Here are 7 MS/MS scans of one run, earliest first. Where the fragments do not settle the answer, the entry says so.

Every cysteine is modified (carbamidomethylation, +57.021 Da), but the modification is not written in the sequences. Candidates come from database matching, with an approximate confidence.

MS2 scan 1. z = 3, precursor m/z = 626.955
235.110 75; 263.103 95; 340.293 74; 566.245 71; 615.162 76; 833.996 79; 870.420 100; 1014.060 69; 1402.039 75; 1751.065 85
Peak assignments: 870.420 = y7; 263.103 = b2; 235.110 = a2
Peptide: FDTTETTNVHQNETNK
How sure: uncertain
Precursor neutral mass: 1877.843 Da

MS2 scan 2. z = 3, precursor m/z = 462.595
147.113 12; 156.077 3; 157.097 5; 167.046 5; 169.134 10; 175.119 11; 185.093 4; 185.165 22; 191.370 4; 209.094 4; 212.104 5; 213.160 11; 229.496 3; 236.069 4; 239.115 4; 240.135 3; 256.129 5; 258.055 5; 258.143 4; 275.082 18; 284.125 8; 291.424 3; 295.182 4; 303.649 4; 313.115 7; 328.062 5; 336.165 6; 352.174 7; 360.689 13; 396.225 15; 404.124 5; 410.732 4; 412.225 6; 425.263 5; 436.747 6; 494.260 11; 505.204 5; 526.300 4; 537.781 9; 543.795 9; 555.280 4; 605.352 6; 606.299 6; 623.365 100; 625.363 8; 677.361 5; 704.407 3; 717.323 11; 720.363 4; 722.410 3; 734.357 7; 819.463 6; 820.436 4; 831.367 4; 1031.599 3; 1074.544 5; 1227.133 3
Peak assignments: no ion series assigned
Peptide: no peptide assigned
Precursor neutral mass: 1384.763 Da

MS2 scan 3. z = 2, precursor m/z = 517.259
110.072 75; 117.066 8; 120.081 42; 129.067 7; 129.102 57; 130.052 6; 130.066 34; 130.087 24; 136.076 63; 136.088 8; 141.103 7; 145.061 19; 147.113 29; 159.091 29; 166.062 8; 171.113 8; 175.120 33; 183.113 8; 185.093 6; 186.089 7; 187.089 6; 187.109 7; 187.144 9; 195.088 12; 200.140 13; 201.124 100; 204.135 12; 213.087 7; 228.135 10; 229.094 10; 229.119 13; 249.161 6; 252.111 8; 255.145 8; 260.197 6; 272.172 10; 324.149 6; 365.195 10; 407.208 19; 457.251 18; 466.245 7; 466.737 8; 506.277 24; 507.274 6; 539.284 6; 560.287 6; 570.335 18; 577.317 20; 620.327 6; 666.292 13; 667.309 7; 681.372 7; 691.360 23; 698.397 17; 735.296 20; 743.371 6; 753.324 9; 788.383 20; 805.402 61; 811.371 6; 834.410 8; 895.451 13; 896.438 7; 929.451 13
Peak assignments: 201.124 = a2; 805.402 = y7; 175.120 = y1; 506.277 = y4; 691.360 = y6; 577.317 = y5; 407.208 = y3; 229.119 = b2; 560.287 = y5-NH3
Peptide: DINNAVTMR
How sure: probable
Modifications: none | Molecular formula: C41H72N14O15S | Bonds covered: 6 of 8 | Precursor neutral mass: 1032.503 Da

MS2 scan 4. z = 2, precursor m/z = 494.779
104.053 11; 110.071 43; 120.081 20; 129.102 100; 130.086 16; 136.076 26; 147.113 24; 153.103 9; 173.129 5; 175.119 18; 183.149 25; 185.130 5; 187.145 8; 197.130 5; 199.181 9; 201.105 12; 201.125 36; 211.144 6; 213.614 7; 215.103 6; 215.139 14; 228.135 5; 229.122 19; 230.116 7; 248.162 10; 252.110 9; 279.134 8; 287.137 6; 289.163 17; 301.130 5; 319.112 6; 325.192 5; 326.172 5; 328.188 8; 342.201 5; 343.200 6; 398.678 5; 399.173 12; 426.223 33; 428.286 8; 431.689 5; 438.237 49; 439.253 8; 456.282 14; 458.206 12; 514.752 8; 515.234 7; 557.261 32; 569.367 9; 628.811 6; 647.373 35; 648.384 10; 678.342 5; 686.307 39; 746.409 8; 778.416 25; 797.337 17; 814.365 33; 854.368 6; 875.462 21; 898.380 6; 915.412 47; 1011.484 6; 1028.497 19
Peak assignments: 129.102 = y1-H2O; 438.237 = y8++; 647.373 = y6; 778.416 = y7; 183.149 = a2; 147.113 = y1; 875.462 = y8; 130.086 = y1-NH3; 104.053 = imm M; 248.162 = y2; 211.144 = b2; 287.137 = internal SQA
Peptide: IPMSQAITK
How sure: probable
Modifications: none | Molecular formula: C43H77N11O13S | Bonds covered: 5 of 8 | Precursor neutral mass: 987.543 Da
Likely co-fragmented peptide: KVDILTQEMHNR [z=3] - 175.119 = y1; 289.163 = y2; 343.200 = b3; 426.223 = y3; 456.282 = b4; 557.261 = y4; 569.367 = b5; 686.307 = y5; 814.365 = y6; 915.412 = y7; 1028.497 = y8

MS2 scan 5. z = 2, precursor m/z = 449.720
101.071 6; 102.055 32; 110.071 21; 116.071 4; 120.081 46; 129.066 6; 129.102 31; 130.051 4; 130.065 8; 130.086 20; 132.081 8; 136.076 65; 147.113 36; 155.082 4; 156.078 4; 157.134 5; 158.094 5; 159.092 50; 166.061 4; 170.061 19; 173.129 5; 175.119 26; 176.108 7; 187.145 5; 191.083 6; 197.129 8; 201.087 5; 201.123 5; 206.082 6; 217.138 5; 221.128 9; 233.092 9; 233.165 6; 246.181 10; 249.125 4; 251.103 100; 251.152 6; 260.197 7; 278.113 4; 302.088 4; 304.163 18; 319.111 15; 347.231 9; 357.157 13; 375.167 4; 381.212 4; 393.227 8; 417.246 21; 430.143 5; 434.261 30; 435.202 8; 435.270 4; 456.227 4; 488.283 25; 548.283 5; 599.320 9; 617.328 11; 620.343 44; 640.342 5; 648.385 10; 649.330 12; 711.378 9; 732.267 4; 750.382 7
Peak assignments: 251.103 = a2; 136.076 = imm Y; 159.092 = imm W; 620.343 = y5; 147.113 = y1; 129.102 = y1-H2O; 434.261 = y4; 130.086 = y1-NH3; 357.157 = internal WST-H2O; 246.181 = y2; 347.231 = y3; 173.129 = internal TV-CO; 201.123 = internal TV; 375.167 = internal WST
Peptide: DYWSTVK
How sure: probable
Modifications: none | Molecular formula: C42H59N9O13 | Bonds covered: 5 of 6 | Precursor neutral mass: 897.425 Da

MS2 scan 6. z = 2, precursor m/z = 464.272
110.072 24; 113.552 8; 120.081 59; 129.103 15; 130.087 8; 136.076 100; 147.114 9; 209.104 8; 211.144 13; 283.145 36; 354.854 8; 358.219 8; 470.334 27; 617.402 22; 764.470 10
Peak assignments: 136.076 = imm Y; 120.081 = imm F; 283.145 = a2; 470.334 = y4; 617.402 = y5; 129.103 = y1-H2O; 211.144 = internal PL; 764.470 = y6; 147.114 = y1; 130.087 = y1-NH3
Peptide: YFFPLLK
How sure: probable
Modifications: none | Molecular formula: C50H70N8O9 | Bonds covered: 4 of 6 | Precursor neutral mass: 926.529 Da

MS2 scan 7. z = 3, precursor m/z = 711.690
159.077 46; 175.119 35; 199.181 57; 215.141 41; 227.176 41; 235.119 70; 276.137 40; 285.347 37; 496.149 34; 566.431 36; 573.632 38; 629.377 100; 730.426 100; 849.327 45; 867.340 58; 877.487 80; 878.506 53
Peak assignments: no ion series assigned
Peptide: no peptide assigned
Precursor neutral mass: 2132.048 Da

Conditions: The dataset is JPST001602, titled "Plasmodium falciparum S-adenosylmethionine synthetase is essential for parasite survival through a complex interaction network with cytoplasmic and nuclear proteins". The sample: organism: Plasmodium falciparum; strain: NF54; extract: streptavidin pull-down of biotinylated proteins; method: nanoLC-MS/MS Orbitrap Exploris 480 DDA positive mode. The proteins were cleaved with trypsin. Fragment ions were generated by HCD.